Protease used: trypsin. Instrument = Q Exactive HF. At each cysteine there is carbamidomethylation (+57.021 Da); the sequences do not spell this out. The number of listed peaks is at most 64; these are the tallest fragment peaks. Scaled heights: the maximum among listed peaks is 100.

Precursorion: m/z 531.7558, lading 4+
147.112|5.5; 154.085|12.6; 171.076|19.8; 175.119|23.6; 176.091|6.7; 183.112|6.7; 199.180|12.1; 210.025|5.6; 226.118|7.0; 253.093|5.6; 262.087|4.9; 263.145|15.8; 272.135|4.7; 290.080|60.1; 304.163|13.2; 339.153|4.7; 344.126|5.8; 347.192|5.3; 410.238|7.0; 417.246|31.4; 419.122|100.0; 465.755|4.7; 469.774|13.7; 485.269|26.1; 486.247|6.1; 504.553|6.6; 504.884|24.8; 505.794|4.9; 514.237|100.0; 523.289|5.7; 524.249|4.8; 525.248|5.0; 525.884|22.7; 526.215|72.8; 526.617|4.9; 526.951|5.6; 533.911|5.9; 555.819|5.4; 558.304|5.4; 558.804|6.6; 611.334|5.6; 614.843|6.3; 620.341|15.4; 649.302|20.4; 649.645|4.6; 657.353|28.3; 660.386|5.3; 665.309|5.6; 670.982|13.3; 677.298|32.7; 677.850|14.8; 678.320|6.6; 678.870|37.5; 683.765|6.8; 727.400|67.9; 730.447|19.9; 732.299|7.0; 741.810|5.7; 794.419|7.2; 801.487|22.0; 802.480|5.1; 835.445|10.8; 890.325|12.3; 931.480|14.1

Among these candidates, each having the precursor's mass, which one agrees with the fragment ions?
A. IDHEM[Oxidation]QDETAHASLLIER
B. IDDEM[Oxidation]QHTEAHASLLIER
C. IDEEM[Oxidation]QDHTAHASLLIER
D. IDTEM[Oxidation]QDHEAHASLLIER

Pick A, IDHEM[Oxidation]QDETAHASLLIER. b and y ions with a match: 10 for A, 8 for B, 8 for C and 7 for D.

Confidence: very strong
Marked peaks: 175.119: y1 | 304.163: y2 | 417.246: y3 | 469.774: y8^2 | 555.819: y10^2 | 611.334: y11-H2O^2 | 620.341: y11^2 | 670.982: y17^3 | 677.850: y12^2 | 730.447: y6 | 732.299: b13-H2O^2 | 801.487: y7